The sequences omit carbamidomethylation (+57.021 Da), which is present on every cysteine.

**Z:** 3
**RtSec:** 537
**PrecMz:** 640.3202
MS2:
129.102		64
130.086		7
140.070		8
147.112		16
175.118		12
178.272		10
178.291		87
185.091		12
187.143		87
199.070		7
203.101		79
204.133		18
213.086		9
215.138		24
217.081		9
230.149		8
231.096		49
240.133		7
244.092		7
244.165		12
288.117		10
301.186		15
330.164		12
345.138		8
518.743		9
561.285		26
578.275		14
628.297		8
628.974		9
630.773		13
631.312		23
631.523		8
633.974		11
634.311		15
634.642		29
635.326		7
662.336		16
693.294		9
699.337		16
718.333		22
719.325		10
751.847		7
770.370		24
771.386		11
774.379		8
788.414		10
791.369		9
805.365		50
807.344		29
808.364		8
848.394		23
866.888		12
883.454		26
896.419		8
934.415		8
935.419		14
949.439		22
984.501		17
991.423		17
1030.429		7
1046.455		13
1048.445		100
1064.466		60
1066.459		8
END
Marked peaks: 129.10 y1-18; 634.64 precursor-17^3+; 807.34 y8; 883.45 b8; 770.37 b7; 204.13 y2; 984.50 b9; 147.11 y1; 662.34 b12-18^2+; 699.34 b6; 634.31 precursor-18^3+; 935.42 y9; 578.28 y6; 518.74 y10^2+; 693.29 y7; 130.09 y1-17
Interpretation: LNRDAEALTKNDGSTEGK
Probability correct: 0.99
Modifications: none
Molecular formula: C77H131N25O32
Precursor mass error: -0.2 ppm
Matched intensity: 25%
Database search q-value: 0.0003
Protein: Cleavage and polyadenylation specificity factor subunit 1 (Cpsf1, Q9EPU4)
Species: Mus musculus
Order not fixed by the main ion series: L1-E6, G13-E16

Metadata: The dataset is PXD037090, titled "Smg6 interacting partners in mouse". Origin (species): Mus musculus. Conditions of this sample: material: chromatoid body from testis; genotype: control (Smg6 floxed, Ngn3-Cre negative); extract: DDX4 immunoprecipitation (chromatoid body isolation). Enzyme: trypsin. Spectra were recorded on LTQ Orbitrap Elite using HCD fragmentation.